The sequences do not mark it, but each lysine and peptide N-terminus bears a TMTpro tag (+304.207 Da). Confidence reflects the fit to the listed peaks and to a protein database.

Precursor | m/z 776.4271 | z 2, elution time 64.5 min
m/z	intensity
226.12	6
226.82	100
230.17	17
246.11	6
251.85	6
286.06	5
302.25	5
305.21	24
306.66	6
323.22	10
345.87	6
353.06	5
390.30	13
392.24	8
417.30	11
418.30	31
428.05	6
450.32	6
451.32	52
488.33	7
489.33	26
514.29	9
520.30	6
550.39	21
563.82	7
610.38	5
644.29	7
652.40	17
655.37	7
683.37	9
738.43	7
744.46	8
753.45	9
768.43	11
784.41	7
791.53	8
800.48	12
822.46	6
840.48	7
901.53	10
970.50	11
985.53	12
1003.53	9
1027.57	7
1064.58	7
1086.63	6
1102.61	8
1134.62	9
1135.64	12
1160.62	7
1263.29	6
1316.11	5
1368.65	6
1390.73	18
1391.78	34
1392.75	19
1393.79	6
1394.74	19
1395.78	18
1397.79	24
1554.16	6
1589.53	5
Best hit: SAGYTWMK (90%)
Intensity explained: 18% | Bond coverage: 6 of 7 | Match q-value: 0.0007 | Protein match: Menaquinone-specific isochorismate synthase (menF, Q6MHQ4) | Location: 280-287 | Organism: Bdellovibrio bacteriovorus | Measured neutral mass: 1550.840 Da | Residues the ladder does not order: A2-G3
Ions assigned: 305.21 -> intact tag, 392.24 -> b1, 451.32 -> y1, 520.30 -> b3, 655.37 -> a4, 683.37 -> b4, 768.43 -> y3, 784.41 -> b5, 970.50 -> b6, 1160.62 -> y7
Probable second peptide in the scan: IAYTSYVK/2 at m/z 776.96, with 489.33 -> b2, 550.39 -> y2, 652.40 -> b3, 753.45 -> b4, 800.48 -> y4, 840.48 -> b5, 901.53 -> y5, 1003.53 -> b6, 1102.61 -> b7, 1135.64 -> y7

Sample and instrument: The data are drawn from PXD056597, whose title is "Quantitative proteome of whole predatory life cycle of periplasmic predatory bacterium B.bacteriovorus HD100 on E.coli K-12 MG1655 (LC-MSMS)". The biological material was derived from Bdellovibrio bacteriovorus HD100. The enzyme used for digestion was trypsin. Mass spectrometer used: Orbitrap Fusion Lumos.